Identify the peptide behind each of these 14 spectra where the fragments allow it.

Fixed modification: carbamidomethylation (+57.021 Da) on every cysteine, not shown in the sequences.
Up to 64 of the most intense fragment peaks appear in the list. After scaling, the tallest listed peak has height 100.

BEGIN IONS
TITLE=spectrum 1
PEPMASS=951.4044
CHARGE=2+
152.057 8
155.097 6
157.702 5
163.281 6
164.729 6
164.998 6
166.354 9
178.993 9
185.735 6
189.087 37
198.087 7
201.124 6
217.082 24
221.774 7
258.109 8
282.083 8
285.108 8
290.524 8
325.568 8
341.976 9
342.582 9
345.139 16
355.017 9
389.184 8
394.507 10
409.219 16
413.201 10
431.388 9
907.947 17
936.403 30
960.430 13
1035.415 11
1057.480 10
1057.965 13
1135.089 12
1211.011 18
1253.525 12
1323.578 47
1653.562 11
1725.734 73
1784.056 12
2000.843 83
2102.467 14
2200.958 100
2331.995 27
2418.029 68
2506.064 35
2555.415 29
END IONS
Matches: unidentified

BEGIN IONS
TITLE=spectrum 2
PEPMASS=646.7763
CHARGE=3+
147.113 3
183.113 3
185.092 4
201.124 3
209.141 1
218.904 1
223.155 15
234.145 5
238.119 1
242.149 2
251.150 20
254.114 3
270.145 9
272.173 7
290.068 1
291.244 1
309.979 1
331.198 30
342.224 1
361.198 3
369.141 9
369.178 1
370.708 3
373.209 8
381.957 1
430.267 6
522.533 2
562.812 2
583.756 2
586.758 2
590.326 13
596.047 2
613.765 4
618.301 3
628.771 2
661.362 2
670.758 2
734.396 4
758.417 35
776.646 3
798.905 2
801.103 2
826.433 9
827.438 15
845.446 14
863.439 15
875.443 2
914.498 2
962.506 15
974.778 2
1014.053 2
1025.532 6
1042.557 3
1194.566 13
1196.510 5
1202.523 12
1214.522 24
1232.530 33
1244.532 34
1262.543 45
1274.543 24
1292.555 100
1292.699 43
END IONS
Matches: unknown

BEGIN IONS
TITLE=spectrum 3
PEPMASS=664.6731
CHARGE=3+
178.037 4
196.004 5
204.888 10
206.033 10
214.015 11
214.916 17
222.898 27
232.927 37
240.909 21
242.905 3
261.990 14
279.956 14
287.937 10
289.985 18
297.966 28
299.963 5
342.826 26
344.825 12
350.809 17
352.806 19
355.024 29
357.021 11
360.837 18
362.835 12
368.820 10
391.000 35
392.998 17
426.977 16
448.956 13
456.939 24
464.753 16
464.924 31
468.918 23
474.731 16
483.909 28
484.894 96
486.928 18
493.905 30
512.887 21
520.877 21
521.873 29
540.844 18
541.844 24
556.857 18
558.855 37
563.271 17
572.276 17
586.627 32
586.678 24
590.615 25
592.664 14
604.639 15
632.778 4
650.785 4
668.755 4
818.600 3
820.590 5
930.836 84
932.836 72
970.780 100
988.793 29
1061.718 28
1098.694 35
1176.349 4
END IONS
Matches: no confident match

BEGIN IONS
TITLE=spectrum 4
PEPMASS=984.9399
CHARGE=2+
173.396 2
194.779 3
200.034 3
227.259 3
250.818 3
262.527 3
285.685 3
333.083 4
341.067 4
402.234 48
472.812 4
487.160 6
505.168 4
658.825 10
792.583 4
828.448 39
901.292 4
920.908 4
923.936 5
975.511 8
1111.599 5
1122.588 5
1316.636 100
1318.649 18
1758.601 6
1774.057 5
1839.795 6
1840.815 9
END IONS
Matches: unidentified

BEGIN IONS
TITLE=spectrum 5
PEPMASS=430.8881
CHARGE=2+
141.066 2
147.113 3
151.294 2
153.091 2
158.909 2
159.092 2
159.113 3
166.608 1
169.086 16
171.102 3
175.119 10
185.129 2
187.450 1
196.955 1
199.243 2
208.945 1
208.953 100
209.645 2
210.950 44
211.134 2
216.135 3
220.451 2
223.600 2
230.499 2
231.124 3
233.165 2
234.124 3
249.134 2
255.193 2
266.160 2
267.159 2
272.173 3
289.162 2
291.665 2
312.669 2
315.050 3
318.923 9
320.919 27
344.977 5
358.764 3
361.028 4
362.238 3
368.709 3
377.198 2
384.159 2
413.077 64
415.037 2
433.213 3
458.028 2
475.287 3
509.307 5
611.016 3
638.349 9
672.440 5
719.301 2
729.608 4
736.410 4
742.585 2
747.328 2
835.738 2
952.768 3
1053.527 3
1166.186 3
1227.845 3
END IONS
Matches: unidentified

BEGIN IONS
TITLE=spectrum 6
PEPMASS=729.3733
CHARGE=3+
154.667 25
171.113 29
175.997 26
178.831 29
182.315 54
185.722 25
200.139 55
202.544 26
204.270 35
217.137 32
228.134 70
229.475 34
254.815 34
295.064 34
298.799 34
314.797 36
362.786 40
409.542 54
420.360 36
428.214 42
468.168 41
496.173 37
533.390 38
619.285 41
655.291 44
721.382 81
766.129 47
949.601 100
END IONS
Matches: unassigned

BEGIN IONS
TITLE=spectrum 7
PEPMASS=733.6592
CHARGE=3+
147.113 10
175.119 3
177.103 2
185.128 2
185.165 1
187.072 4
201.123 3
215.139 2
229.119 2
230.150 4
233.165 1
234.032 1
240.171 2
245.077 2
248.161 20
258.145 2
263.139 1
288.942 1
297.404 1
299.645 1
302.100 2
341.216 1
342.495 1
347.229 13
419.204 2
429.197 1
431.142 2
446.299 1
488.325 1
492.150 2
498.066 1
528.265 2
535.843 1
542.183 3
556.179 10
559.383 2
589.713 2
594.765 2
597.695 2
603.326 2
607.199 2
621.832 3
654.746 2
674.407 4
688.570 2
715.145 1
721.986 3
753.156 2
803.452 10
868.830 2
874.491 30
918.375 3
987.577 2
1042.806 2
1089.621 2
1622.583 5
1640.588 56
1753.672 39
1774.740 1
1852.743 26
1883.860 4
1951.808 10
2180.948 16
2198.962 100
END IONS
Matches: unassigned

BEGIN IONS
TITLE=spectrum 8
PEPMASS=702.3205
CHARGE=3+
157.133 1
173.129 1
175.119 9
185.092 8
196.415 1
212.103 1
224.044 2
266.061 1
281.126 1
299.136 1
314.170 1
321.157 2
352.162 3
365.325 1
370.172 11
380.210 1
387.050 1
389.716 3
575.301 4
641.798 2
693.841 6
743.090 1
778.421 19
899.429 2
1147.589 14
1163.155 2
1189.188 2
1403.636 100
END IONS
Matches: none found

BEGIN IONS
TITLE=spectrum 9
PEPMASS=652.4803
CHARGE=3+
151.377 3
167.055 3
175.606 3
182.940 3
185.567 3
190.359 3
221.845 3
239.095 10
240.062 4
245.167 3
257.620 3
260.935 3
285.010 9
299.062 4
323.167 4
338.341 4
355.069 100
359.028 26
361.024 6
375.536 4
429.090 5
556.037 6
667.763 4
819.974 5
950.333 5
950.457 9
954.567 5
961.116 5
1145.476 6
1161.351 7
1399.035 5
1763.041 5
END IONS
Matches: unidentified

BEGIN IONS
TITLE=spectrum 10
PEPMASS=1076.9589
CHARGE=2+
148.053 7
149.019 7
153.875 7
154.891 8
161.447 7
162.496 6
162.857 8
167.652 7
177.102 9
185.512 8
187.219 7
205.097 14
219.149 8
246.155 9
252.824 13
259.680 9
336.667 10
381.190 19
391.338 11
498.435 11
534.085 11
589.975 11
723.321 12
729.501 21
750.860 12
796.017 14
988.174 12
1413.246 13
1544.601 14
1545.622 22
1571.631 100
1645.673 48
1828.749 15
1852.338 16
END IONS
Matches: no reliable match

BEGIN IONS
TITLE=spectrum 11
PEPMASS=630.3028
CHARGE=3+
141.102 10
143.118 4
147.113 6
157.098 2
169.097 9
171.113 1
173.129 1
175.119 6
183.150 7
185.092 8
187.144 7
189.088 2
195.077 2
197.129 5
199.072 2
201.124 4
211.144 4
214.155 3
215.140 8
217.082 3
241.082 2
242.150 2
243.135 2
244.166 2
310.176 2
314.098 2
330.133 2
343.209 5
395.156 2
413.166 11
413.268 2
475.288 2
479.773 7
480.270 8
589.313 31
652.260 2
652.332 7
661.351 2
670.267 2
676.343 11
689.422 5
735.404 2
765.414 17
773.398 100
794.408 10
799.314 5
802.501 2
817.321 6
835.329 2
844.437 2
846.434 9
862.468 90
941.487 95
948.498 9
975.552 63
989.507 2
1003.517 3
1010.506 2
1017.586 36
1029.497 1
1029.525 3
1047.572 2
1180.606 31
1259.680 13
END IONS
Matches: {"EEATSTSEIPAPSPMVSR": "90%"}
Calculated monoisotopic mass: 1887.8884 Da
Matched intensity: 38%
Bonds covered: 8 of 17
Ions assigned:
175.119	y1
589.313	y5
676.343	y6
773.398	y7
844.437	y8
941.487	y9
330.133	b3
835.329	b8
343.209	y3-H2O
241.082	b2-H2O
413.166	b4-H2O
817.321	b8-H2O

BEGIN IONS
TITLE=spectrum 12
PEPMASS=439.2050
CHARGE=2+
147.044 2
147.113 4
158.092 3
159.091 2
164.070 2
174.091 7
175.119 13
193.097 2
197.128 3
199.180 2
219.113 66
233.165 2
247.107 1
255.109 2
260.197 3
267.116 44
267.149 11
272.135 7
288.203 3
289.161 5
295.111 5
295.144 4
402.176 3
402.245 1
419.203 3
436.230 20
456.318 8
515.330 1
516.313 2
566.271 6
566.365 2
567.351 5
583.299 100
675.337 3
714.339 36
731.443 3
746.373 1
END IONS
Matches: no confident match

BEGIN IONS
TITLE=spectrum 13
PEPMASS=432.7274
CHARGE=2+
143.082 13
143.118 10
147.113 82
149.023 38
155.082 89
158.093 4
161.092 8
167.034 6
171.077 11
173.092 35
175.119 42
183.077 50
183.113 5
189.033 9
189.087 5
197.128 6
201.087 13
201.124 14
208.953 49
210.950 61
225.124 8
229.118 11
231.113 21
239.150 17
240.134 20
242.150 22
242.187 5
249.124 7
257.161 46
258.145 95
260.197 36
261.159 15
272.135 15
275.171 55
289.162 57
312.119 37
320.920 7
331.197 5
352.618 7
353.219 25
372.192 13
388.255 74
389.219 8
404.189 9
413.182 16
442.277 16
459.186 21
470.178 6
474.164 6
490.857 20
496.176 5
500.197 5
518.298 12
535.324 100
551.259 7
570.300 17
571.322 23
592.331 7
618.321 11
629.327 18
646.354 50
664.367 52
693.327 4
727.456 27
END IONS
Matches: {"EAEFLQK": "95%"}
Calculated monoisotopic mass: 863.4389 Da
Matched intensity: 48%
Bonds covered: 5 of 6
Ions assigned:
147.113	y1
275.171	y2
388.255	y3
535.324	y4
664.367	y5
201.087	b2
257.161	y2-H2O
258.145	y2-NH3
518.298	y4-NH3
646.354	y5-H2O
183.077	b2-H2O
312.119	b3-H2O
459.186	b4-H2O
173.092	a2
242.150	int. LQ
261.159	int. FL
389.219	int. FLQ

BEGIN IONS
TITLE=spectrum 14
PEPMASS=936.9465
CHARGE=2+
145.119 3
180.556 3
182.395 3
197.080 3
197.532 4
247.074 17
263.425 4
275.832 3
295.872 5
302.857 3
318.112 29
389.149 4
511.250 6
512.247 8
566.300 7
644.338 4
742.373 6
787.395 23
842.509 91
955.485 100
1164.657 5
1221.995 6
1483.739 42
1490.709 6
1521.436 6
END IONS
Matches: unidentified

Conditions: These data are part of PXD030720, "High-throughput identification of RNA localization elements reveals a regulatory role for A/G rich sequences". The specimen is from Mus musculus. Desthiobiotinylated in vitro transcribed RNA probes on streptavidin beads incubated with differentiated CAD or N2a cell lysate; eluates TCA-precipitated, microwave-assisted trypsin digestion; nanoAcquity UPLC with Q Exactive, HCD; MaxQuant label-free. Peptides were generated by digestion with trypsin. Instrument used: Q Exactive HF. Peaks come from MaxQuant's processed lists, in which most multiply charged fragments are given as 1+.